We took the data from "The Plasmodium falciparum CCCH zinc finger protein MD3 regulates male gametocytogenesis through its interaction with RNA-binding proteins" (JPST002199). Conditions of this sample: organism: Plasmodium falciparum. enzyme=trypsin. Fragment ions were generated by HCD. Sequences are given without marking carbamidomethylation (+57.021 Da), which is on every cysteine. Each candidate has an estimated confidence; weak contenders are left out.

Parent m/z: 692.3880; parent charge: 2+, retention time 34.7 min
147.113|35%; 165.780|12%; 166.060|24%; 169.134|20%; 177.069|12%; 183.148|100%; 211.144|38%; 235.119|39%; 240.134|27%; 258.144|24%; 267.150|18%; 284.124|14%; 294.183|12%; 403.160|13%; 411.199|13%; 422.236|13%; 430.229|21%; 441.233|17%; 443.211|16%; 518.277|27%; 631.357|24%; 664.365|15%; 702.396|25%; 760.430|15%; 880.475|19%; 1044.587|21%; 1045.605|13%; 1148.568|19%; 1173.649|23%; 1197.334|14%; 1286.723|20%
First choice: PLETQLAIEEIK (moderate, 80%) / PLETQLALEEIK (very weak, 20%)
The I/L forms fit the peaks equally well.
Neutral mass: 1382.761 Da
Annotated peaks (first sequence): 147.113 [y1], 518.277 [y4], 631.357 [y5], 702.396 [y6], 1044.587 [y9], 1173.649 [y10], 1286.723 [y11], 211.144 [b2], 441.233 [b4], 664.365 [b6-18], 183.148 [a2], 443.211 [int. AIEE]